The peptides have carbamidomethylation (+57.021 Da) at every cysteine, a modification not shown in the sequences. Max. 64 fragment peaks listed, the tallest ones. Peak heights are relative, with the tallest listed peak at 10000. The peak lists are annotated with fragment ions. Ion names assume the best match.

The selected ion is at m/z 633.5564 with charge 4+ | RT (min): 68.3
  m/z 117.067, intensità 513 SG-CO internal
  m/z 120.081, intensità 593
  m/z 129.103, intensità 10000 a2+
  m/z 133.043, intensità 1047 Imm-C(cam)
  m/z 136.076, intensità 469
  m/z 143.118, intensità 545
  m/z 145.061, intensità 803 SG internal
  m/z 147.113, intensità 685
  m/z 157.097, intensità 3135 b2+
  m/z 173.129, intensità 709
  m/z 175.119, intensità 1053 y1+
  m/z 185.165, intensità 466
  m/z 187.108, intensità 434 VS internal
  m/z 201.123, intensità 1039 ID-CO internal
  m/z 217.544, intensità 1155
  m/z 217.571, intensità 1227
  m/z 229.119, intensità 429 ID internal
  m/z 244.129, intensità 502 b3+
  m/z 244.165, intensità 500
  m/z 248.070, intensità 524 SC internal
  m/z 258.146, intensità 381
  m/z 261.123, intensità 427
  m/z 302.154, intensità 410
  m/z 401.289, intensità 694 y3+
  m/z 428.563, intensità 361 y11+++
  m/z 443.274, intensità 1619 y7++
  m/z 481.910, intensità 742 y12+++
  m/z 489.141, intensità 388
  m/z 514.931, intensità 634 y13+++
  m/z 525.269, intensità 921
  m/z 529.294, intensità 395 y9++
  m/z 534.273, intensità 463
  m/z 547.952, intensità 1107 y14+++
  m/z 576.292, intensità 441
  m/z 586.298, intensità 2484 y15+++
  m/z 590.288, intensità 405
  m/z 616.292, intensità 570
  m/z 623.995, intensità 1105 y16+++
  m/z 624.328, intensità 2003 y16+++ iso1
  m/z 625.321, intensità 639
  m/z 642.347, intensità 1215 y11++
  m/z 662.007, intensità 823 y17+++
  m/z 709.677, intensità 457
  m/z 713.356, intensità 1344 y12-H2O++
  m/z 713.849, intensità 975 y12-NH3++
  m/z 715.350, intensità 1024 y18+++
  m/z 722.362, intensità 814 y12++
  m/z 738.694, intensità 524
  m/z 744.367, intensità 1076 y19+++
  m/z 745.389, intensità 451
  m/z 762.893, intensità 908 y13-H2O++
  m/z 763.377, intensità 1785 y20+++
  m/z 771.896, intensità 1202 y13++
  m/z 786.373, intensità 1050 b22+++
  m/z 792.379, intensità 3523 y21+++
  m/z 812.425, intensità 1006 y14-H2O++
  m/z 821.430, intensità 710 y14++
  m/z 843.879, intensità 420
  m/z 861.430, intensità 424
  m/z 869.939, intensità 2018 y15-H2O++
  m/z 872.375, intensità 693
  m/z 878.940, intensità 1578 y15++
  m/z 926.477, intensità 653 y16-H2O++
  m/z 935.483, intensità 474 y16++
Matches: {"GVSGSCNIDVVCPEGDGRRDIIR": 0.99}
Modifications: only the fixed ones | Elemental formula: C101H171N35O37S2 | Theoretical neutral mass: 2530.2017 Da | Mass error: -2.0 ppm | Explained intensity: 79% | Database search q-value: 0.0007

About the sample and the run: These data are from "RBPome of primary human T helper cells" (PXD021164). Material from Homo sapiens was analysed. The study maps RNA-binding proteins (the RBPome) of primary T helper cells by UV crosslinking followed by oligo-dT RNA interactome capture and orthogonal organic phase separation. This human RNA interactome capture subset compares UV-crosslinked with non-crosslinked CD4+ T cell blasts cultured under TH0 conditions from separate donors, plus one induced regulatory T cell sample. Sample conditions: material: CD4+ T helper cells (TH0 culture); treatment: UV crosslinking; extract: oligo-dT RNA interactome capture eluate, RNase treated. Proteins were subjected to digestion with trypsin. Setup: Q Exactive HF, HCD.